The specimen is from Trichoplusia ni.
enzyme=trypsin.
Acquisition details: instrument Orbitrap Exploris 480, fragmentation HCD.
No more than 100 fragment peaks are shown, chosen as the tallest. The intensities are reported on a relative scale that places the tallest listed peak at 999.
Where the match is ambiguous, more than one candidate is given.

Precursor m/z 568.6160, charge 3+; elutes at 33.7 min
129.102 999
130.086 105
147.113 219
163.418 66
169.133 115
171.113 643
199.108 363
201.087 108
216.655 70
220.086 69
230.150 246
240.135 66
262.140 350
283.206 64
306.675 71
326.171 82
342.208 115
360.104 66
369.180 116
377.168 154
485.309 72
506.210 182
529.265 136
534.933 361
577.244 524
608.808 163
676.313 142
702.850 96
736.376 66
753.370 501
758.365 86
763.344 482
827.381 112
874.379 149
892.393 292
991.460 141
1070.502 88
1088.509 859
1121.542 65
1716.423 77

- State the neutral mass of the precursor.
  With 1.00728 as the proton mass, (m/z − 1.00728) × 3 = 1702.826 Da.

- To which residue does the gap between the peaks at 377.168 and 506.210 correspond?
  It works out to 129.042, which fits glutamate (E) (residue mass 129.043).

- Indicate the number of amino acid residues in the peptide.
  Residue count: 16.

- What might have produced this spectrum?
  TPTSTKPVESVAEDDK
Confidence: 99%

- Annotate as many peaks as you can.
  {"129.102": "y1-H2O", "130.086": "y1-NH3", "147.113": "y1", "171.113": "a2", "199.108": "b2", "201.087": "int. AE", "230.150": "int. TK", "262.140": "y2", "326.171": "int. PVE", "360.104": "int. EDD", "369.180": "b4-H2O", "377.168": "y3", "506.210": "y4", "534.933": "y15³⁺", "577.244": "y5", "608.808": "y11²⁺", "676.313": "y6", "702.850": "y13²⁺", "753.370": "y14²⁺", "763.344": "y7", "874.379": "y8-H2O", "892.393": "y8", "991.460": "y9", "1070.502": "y10-H2O", "1088.509": "y10"}